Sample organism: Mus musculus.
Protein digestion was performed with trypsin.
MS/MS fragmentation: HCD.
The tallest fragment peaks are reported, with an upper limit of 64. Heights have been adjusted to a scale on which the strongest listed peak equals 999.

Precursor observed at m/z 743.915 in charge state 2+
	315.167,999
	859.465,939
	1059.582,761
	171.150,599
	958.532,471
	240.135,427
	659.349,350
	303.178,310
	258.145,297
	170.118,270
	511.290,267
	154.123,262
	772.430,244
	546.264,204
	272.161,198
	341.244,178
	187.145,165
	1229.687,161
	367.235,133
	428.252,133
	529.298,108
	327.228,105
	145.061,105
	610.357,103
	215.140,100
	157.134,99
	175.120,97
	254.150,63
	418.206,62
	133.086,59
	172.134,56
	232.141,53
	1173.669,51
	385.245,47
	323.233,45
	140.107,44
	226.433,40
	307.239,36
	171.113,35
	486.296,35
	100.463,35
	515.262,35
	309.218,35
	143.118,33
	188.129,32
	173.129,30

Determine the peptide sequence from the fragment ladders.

Neutral precursor mass: 1485.815 Da, from m/z 743.915 at charge 2+.

y ladder, starting at 19.018 for water plus a proton, read from the C-terminus:
y1 175.120: +156.102 = R
y2 232.141: +57.021 = G
y3 303.178: +71.037 = A
y4 418.206: +115.028 = D
y5 546.264: +128.058 = Q
y6 659.349: +113.085 = L/I
y7 772.430: +113.081 = L/I
y8 859.465: +87.035 = S
y9 958.532: +99.067 = V
y10 1059.582: +101.050 = T
y12 1229.687: +170.105 = possibly A + V, or G + L/I
Subtract the last y ion from the whole peptide (MH+): 257.14 = possibly A + W, or E + K, or R + T

b ions in order from the N-terminus, measured from a proton (1.007):
b? 145.061: +144.054 = possibly G + S
b? 258.145: +113.084 = L/I
b? 315.167: +57.022 = G
b? 428.252: +113.085 = L/I
b? 529.298: +101.046 = T

The steps fix <gap 144.054>LGLTVSLLQDAGR, where a mass stands for residues that they leave open. L stands for leucine or isoleucine, which have the same mass.

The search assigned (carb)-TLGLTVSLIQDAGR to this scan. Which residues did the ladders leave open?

Gap 144.054 -> (carb)-T (144.053)
Peptide mass: 1485.815 Da (calculated).

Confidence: strong
Fragment annotation:
* 315.167 = b3
* 859.465 = y8
* 1059.582 = y10
* 958.532 = y9
* 240.135 = b2-H2O
* 659.349 = y6
* 303.178 = y3
* 258.145 = b2
* 511.290 = b5-H2O
* 772.430 = y7
* 546.264 = y5
* 272.161 = GLT internal
* 187.145 = LT-CO internal
* 1229.687 = y12
* 428.252 = b4
* 529.298 = b5
* 145.061 = b1
* 610.357 = b6-H2O
* 215.140 = LT internal
* 175.120 = y1
* 254.150 = GLT-H2O internal
* 418.206 = y4
* 232.141 = y2
* 385.245 = LGLT internal
* 171.113 = LG internal
* 143.118 = LG-CO internal